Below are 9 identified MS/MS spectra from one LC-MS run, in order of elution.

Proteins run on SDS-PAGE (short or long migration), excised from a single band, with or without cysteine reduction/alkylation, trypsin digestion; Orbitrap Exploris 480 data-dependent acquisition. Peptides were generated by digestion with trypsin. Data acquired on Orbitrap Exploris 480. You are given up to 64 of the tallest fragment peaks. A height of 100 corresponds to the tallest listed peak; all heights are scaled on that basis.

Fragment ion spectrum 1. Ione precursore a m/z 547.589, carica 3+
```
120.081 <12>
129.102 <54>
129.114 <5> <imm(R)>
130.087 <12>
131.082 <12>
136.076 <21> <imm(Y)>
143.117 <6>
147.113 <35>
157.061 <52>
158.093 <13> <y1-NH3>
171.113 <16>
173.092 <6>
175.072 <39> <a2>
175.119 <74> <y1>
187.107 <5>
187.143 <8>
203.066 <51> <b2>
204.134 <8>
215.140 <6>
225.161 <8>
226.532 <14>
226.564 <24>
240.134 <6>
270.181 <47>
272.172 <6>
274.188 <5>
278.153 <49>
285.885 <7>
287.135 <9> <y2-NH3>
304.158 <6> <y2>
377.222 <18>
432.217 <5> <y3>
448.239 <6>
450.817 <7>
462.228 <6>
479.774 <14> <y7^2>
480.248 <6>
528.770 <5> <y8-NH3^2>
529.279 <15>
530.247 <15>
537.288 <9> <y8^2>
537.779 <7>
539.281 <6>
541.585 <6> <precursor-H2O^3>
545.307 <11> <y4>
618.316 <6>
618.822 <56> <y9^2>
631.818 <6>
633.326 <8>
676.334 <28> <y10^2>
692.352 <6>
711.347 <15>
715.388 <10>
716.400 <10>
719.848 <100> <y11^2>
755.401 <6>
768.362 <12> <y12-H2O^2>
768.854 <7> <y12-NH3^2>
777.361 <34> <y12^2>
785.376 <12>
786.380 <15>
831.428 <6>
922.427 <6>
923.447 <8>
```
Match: SDSDYDREKLQER [almost certain, 99%]

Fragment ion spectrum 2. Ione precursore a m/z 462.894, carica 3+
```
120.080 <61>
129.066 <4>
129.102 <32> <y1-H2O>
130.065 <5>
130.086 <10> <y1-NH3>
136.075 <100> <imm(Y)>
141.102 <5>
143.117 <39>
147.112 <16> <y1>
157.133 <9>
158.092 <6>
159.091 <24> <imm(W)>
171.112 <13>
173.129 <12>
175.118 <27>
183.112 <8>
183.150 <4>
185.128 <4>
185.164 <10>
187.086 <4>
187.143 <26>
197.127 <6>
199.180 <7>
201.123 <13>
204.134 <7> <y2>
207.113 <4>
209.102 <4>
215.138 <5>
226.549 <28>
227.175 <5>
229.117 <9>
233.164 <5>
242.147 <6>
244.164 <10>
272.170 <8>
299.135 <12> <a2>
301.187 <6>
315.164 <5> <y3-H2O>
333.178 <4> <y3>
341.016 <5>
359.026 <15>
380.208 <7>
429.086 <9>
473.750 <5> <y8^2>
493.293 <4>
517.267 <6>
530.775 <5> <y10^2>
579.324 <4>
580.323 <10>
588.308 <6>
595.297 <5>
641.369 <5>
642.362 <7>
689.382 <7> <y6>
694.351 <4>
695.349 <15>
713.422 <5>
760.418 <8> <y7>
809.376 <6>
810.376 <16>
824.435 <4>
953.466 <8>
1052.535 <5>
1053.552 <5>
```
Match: YYGGWADKIEGK [almost certain, 99%]

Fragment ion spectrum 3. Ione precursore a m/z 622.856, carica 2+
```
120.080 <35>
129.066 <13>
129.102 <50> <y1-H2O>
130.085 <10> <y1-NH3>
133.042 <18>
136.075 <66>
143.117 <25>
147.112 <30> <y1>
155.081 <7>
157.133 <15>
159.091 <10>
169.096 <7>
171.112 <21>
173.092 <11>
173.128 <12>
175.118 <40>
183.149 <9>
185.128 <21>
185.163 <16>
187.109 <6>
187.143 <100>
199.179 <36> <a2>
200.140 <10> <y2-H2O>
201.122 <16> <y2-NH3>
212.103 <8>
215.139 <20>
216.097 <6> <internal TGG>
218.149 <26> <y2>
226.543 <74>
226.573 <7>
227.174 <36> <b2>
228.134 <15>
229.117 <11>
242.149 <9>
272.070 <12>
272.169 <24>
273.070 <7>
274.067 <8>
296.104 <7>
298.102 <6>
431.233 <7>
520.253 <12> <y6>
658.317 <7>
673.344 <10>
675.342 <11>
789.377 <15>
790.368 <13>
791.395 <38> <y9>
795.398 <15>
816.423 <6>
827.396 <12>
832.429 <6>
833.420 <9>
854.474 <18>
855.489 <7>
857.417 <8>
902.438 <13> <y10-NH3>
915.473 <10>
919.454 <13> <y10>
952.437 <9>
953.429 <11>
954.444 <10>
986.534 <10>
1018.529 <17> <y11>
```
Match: IIVQGITGGMGAK [almost certain, 99%]

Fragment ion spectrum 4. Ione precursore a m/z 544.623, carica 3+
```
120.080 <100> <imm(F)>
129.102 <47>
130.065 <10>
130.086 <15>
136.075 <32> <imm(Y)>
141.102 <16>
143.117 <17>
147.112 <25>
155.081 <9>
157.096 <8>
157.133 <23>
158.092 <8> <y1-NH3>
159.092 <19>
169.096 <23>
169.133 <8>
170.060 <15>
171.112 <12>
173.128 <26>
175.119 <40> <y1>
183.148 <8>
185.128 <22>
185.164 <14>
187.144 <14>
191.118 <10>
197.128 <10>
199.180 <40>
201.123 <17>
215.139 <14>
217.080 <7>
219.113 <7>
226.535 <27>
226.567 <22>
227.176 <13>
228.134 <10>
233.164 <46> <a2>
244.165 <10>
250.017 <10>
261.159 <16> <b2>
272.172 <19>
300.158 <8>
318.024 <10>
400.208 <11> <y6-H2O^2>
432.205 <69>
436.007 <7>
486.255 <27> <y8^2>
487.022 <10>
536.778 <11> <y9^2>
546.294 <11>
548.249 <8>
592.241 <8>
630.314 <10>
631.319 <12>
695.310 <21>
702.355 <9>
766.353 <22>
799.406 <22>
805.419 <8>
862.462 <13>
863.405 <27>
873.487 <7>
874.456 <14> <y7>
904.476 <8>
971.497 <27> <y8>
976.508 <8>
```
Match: FIIADTPGHIQYTR [highly likely, 90%]

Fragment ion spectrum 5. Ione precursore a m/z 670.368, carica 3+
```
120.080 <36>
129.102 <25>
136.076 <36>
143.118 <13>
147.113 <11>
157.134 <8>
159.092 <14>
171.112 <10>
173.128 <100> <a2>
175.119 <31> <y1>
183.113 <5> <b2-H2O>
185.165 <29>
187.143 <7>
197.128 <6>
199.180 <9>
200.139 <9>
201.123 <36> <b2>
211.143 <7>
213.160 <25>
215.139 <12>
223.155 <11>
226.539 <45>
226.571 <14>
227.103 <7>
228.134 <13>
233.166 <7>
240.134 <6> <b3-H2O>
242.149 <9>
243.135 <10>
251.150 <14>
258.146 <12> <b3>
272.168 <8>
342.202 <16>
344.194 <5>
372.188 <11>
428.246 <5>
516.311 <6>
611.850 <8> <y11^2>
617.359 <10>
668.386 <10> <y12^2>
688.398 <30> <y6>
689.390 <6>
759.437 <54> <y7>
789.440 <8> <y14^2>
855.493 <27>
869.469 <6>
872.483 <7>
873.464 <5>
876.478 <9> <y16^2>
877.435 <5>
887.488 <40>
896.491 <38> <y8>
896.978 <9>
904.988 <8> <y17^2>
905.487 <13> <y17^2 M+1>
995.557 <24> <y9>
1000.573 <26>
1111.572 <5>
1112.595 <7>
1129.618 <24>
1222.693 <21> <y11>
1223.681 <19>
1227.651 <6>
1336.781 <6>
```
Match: SLGSSNQINIVHATVEALR [almost certain, 99%]

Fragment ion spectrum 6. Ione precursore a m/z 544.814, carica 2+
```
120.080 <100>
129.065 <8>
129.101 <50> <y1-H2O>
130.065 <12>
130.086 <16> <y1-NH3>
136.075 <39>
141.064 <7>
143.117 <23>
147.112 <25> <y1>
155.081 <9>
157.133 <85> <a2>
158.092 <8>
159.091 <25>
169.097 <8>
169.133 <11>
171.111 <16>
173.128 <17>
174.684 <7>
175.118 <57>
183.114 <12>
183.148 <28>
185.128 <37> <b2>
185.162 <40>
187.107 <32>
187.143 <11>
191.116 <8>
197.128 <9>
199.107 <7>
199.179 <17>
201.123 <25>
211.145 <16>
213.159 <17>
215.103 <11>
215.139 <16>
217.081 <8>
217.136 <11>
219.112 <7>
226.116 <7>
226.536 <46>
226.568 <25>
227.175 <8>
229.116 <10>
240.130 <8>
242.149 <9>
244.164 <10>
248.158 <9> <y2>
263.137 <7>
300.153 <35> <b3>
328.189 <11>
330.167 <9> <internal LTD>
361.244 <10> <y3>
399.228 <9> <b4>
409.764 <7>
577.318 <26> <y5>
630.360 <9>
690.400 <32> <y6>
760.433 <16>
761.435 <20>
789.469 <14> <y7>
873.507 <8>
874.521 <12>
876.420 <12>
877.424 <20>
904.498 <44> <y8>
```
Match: ALDVLTDLTK [almost certain, 99%]

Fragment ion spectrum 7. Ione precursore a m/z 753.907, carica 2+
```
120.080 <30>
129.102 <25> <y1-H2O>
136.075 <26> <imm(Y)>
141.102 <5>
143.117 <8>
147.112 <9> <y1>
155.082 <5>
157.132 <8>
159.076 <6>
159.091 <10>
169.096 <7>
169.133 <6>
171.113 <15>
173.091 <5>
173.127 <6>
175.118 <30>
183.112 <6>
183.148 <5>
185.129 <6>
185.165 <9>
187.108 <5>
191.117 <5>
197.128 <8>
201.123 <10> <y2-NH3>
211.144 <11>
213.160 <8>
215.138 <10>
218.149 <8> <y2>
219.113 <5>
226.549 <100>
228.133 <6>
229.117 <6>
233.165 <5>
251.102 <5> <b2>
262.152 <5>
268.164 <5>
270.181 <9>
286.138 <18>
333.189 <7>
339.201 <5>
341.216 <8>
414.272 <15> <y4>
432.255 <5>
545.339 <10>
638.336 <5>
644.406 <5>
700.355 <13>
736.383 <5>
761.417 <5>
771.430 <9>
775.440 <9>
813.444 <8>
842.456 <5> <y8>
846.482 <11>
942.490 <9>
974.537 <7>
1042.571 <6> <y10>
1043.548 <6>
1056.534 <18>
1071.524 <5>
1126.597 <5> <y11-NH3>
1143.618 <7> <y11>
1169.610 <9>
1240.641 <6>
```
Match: YSLTSIEDLAPVAK [highly likely, 90%]

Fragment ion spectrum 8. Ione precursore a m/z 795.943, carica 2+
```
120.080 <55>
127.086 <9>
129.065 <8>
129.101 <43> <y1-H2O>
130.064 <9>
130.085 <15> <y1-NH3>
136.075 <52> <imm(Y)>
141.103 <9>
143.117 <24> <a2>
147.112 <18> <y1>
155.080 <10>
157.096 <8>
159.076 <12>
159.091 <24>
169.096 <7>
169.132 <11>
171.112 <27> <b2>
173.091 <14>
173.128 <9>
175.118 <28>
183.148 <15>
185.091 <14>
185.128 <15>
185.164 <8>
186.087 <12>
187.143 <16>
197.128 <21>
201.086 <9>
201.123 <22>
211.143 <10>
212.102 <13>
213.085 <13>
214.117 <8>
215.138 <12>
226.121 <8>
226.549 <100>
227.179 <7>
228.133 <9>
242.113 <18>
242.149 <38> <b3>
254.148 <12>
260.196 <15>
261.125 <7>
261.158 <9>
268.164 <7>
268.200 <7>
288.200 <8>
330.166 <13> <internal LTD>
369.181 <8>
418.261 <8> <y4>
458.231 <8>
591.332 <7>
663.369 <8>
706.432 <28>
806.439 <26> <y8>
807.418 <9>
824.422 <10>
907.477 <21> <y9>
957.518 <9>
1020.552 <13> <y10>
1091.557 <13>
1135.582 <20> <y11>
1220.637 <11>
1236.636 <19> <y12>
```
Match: LGALTDLTGPYATLGK [almost certain, 98%]

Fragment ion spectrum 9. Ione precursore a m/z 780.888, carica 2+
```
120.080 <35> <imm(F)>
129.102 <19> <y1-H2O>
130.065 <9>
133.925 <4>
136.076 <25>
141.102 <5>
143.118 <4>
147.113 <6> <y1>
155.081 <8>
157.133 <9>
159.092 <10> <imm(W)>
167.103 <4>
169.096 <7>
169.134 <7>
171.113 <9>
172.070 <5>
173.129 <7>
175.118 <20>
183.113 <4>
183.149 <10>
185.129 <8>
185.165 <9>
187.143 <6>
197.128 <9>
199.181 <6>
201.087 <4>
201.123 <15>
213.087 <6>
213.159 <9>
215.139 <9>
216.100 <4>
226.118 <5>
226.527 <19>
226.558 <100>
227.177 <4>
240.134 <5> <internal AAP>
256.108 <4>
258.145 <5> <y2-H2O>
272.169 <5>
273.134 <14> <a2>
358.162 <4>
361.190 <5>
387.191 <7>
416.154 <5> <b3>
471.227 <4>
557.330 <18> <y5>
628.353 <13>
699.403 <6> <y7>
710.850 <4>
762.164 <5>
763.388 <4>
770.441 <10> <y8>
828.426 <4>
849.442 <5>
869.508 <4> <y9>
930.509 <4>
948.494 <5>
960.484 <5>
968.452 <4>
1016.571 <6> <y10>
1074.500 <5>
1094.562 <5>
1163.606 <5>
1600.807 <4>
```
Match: NWDEFVAAAPALEK [almost certain, 99%]